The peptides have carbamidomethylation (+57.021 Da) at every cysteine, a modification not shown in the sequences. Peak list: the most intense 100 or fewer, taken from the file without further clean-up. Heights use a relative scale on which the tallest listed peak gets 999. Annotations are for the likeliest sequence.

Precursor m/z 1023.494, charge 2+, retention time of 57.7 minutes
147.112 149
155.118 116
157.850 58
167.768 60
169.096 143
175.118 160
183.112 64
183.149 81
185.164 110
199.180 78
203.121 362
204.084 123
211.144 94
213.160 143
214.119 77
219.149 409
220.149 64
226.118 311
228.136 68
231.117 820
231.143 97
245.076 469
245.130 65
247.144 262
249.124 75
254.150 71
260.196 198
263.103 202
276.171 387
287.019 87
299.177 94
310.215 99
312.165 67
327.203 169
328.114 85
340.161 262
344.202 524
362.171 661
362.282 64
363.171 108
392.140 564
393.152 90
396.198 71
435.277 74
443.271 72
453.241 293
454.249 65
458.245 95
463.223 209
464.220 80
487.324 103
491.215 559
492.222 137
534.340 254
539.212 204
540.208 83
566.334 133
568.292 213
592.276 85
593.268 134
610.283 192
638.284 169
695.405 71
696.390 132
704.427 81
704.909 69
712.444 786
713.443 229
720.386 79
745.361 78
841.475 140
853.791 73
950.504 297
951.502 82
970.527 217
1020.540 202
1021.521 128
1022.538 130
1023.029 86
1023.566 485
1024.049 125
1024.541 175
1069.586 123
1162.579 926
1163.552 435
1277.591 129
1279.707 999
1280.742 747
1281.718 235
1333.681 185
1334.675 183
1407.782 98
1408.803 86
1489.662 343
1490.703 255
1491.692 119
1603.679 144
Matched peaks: 175.118 (y1) | 435.277 (y3) | 534.340 (y4) | 950.504 (y8) | 1162.579 (y10) | 1277.591 (y11) | 1489.662 (y13) | 745.361 (y13^2+) | 231.117 (b2) | 344.202 (b3) | 443.271 (b4) | 203.121 (a2) | 327.203 (internal-LVN) | 328.114 (internal-PDD) | 458.245 (internal-MLVN) | 951.502 (y8 isotope)
Top hit: VMLVNPDDPDTEADVFLR
How sure: 0.99
Chemical formula: C89H140N22O31S; Intensity explained: 22%; Backbone bonds with an ion: 10 of 17; Source protein: Cilia- and flagella-associated protein 161 (CFAP161, Q6P656); Position in protein: 70-87
Probable second peptide in the scan: VFDEFKPLVEEPQNLIK (2+, m/z 1023.05): 147.112 (y1) | 247.144 (b2) | 260.196 (y2) | 362.171 (b3) | 487.324 (y4) | 491.215 (b4) | 638.284 (b5) | 841.475 (y7) | 970.527 (y8) | 1069.586 (y9) | 1333.681 (b11)

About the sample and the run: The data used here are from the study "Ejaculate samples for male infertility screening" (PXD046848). The sample under study is from Homo sapiens. The study compares the proteome of whole ejaculate with the proteomes of seminal plasma and spermatozoa separated from the same ejaculate. The aim is to judge whether ejaculate can serve as a simple specimen for protein markers of male fertility. Semen came from three healthy normozoospermic fertile donors; each fraction was measured by label-free shotgun proteomics with technical replicate injections. The sample: material: spermatozoa; clinical group: healthy normozoospermic fertile. Proteins were cut into peptides with trypsin. Which instrument? Q Exactive HF.